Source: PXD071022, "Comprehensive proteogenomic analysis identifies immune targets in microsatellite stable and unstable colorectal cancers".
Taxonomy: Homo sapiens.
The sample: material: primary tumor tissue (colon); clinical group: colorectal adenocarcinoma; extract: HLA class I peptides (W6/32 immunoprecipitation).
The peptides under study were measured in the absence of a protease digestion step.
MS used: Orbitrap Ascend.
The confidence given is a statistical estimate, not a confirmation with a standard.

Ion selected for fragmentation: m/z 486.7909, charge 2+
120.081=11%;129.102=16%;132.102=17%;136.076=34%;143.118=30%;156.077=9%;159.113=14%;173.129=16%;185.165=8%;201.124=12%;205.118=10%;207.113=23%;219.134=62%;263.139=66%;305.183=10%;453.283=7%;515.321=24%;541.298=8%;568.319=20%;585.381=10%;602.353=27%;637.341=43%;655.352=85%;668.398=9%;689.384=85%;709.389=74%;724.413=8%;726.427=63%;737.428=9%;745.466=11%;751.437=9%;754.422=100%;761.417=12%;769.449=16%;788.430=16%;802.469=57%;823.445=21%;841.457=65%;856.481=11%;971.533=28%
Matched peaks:
- y3 +TGK, 305.183
- y5 +PL, 515.321
- y6 +S, 602.353
- y7 +S, 689.384
- y8 +I, 802.469
- b7, 668.398
- b8 +T, 769.449
- y1-H2O, 129.102
- b8-H2O, 751.437
- a2, 143.118
Sequence: GIISSPLTGK
Certainty: high
PTMs: none | Elemental formula: C43H77N11O14 | Theoretical neutral mass: 971.5651 Da | Share of listed intensity explained: 25% | Cleavages seen: 6 of 9 | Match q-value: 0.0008 | From protein: Ubiquitin carboxyl-terminal hydrolase 36 (USP36, Q9P275) | Taxon: Homo sapiens